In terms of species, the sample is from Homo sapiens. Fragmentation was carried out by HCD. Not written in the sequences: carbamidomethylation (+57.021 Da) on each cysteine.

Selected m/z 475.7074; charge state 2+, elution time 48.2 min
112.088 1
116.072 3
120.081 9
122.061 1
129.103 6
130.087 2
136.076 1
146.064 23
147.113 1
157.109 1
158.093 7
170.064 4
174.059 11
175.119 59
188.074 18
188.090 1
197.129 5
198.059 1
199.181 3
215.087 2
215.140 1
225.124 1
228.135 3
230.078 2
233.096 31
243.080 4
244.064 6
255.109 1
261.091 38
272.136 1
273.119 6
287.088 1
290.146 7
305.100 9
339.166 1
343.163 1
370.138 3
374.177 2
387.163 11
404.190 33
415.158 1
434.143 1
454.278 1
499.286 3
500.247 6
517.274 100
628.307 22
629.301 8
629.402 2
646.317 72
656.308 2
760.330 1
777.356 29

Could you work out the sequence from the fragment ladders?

The 2+ precursor at m/z 475.7074 corresponds to a neutral mass of 949.400 Da.

We read the y series from the C-terminus, starting from water plus a proton (19.018):
y1 175.119: +156.101 = R
y2 290.146: +115.027 = D
y3 404.190: +114.044 = N
y4 517.274: +113.084 = L/I
y5 646.317: +129.043 = E
y6 777.356: +131.039 = M
Gap from the last y ion to MH+: 173.05 = M with the terminal +42.01

b series (read from the N-terminus; start 1.007, a proton):
b1 174.059: +173.052 = M with the terminal +42.01
b2 305.100: +131.041 = M
b3 434.143: +129.043 = E

The spectrum is assigned to [Acetyl]-MMELNDR, calculated mass 949.400 Da. The steps do not tell L from I, so the letters chosen there are not shown by the ladders.

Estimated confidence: high
Labelled peaks: 517.274: y4+, 646.317: y5+, 175.119: y1+, 261.091: int. ME, 404.190: y3+, 233.096: int. ME-CO, 777.356: y6+, 146.064: a1+, 628.307: y5-H2O+, 387.163: y3-NH3+, 174.059: b1+, 305.100: b2+, 158.093: y1-NH3+, 290.146: y2+, 273.119: y2-NH3+, 500.247: y4-NH3+, 243.080: int. ME-H2O, 228.135: int. LN, 230.078: int. ND, 374.177: int. MEL, 112.088: imm(R-NH3), 434.143: b3+, 157.109: y1-H2O+, 343.163: int. LND, 287.088: b2-H2O+, 760.330: y6-NH3+, 272.136: y2-H2O+